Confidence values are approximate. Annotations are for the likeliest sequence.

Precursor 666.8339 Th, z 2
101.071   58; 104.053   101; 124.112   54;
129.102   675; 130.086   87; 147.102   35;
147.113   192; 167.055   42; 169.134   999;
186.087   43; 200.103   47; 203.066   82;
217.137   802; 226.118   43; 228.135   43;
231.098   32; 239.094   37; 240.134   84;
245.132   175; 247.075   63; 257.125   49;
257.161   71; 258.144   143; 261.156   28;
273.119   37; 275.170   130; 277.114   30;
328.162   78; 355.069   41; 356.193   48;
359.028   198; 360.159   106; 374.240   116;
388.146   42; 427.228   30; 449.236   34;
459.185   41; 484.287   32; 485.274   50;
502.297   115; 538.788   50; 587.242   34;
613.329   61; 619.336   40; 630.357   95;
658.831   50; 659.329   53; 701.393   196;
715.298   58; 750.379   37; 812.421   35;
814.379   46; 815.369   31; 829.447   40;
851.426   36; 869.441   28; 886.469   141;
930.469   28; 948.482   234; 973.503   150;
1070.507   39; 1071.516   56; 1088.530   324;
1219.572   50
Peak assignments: 147.113 = y1 +K | 275.170 = y2 +Q | 374.240 = y3 +V | 502.297 = y4 +Q | 630.357 = y5 +Q | 701.393 = y6 +A | 829.447 = y7 +Q | 886.469 = y8 +G | 973.503 = y9 +S | 1088.530 = y10 +D | 1219.572 = y11 +M | 245.132 = b2 +LM | 360.159 = b3 +D | 129.102 = y1-H2O | 130.086 = y1-NH3 | 257.161 = y2-H2O | 258.144 = y2-NH3 | 484.287 = y4-H2O | 485.274 = y4-NH3 | 613.329 = y5-NH3 | 812.421 = y7-NH3 | 869.441 = y8-NH3 | 217.137 = a2 | 186.087 = internal GQ | 200.103 = internal QA | 203.066 = internal DS | 228.135 = internal QV | 247.075 = internal MD | 257.125 = internal QQ | 273.119 = internal SGQ | 328.162 = internal QAQ | 356.193 = internal QQV | 388.146 = internal DSGQ | 427.228 = internal AQQV | 101.071 = imm. Q | 104.053 = imm. M
Assignment: LMDSGQAQQVQK (99%)
Modified residues: none | Chemical formula: C54H93N17O20S | Mass error: +2.2 ppm | Explained intensity: 65% | Bonds covered: 11 of 11 | Measured neutral mass: 1331.653 Da

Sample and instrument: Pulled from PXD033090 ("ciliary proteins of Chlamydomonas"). The origin of the sample is Chlamydomonas reinhardtii. Sample details: strain: 21gr (CC-1690, mt+); genotype: wild type; material: cilia. Protein cleavage by trypsin. Instrument and fragmentation method: Q Exactive HF, HCD.